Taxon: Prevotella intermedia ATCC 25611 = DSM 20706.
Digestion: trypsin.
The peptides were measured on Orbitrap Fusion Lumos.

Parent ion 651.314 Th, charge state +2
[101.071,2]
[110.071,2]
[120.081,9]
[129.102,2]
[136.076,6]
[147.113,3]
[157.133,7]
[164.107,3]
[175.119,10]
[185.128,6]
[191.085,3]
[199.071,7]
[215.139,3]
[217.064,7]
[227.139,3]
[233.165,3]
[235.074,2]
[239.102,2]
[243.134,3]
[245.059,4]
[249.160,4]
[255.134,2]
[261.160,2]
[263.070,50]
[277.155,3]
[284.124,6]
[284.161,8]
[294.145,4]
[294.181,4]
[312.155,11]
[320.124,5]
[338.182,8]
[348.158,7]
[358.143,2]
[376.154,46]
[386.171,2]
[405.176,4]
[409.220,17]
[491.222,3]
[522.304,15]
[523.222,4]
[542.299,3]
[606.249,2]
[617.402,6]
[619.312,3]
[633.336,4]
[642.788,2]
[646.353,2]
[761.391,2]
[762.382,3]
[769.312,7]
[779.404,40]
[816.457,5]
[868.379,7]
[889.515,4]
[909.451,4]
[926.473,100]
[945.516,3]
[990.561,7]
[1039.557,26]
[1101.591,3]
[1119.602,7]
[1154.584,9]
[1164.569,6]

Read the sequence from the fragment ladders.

Precursor: m/z 651.314; charge: 2+; neutral mass: 1300.613 Da.

y series, C-terminal residue first, counted from water plus a proton (19.018):
y1 175.119: +156.101 = R
y2 338.182: +163.063 = Y
y3 409.220: +71.038 = A
y4 522.304: +113.084 = L/I
y6 779.404: +257.100 = a gap that fits A + W, or C(+57.02) + P, or E + Q (order open)
y7 926.473: +147.069 = F
y8 1039.557: +113.084 = L/I
y9 1154.584: +115.027 = D
Last y ion to MH+: 147.04 = M(+15.99)

b ions in order from the N-terminus, measured from a proton (1.007):
b2 263.070: +262.063 = a gap that fits D + M(+15.99), or M + M (order open)
b3 376.154: +113.084 = L/I
b4 523.222: +147.068 = F

These steps get as far as M(+15.99)DLF[257.100]LAYR, leaving the gaps open. L is written for L/I.

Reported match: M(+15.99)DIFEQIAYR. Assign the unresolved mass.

EQ accounts for the 257.100 gap (calc. 257.101).
The peptide's calculated mass is 1300.612 Da.

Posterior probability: 99%
Peak assignments:
101.071 Q immonium
120.081 F immonium
136.076 Y immonium
157.133 internal-IA-CO
175.119 y1
185.128 internal-IA
199.071 b2-CH4SO
233.165 internal-IF-CO
235.074 a2
245.059 b2-H2O
261.160 internal-IF
263.070 b2
312.155 b3-CH4SO
338.182 y2
348.158 a3
358.143 b3-H2O
376.154 b3
405.176 internal-FEQ
409.220 y3
522.304 y4
523.222 b4
619.312 p-CH4SO²⁺
633.336 y5-NH3
761.391 y6-H2O
762.382 y6-NH3
779.404 y6
909.451 y7-NH3
926.473 y7
1039.557 y8
1154.584 y9